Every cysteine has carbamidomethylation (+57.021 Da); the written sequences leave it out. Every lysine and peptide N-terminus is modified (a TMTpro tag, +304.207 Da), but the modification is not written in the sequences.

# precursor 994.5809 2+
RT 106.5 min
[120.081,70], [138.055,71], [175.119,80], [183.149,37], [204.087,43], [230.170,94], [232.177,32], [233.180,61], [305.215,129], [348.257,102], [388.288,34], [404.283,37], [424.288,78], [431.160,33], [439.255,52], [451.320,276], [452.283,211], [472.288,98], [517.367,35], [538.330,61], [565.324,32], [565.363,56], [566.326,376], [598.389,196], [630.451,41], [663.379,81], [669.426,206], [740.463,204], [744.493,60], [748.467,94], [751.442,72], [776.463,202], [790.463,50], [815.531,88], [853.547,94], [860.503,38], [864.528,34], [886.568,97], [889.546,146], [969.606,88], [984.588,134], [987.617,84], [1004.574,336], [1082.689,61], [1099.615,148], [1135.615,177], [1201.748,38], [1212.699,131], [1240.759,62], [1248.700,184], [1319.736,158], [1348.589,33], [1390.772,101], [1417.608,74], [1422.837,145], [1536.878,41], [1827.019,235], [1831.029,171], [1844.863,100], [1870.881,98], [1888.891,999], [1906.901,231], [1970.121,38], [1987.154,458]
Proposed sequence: FNPILDMLAAFK
Confidence: 0.99
Elemental formula: C82[13C]14H152N16[15N]4O22S
Error: +0.5 ppm
Intensity explained: 50%
Bond coverage: 11 of 11
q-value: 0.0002
Protein match: Phosphorylase b kinase regulatory subunit (Phkb, Q5RKH5)
Measured neutral mass: 1987.147 Da
Stretches of unproven order: none
Assignments: 120.08 immonium F | 305.22 tag ion | 424.29 a1 | 439.26 int PILD | 451.32 y1 | 452.28 b1 | 538.33 a2 | 566.33 b2 | 598.39 y2 | 663.38 b3 | 669.43 y3 | 740.46 y4 | 748.47 a4 | 776.46 b4 | 853.55 y5 | 889.55 b5 | 984.59 y6 | 1004.57 b6 | 1099.62 y7 | 1135.62 b7 | 1212.70 y8 | 1248.70 b8 | 1319.74 b9 | 1390.77 b10 | 1422.84 y10 | 1536.88 y11

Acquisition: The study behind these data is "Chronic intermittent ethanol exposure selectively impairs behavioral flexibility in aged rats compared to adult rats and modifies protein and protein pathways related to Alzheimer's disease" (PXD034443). Organism: Rattus norvegicus. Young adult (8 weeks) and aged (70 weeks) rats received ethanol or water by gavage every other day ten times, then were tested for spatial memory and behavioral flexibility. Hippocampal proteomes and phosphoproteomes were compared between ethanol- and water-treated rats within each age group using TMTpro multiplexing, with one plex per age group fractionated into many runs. Experimental condition: material: hippocampus; time: aged (70 weeks old at start); tmt mix: ethanol gavage and water gavage rats; fraction: 8. Enzyme used for proteolysis: trypsin. MS instrument: Q Exactive HF.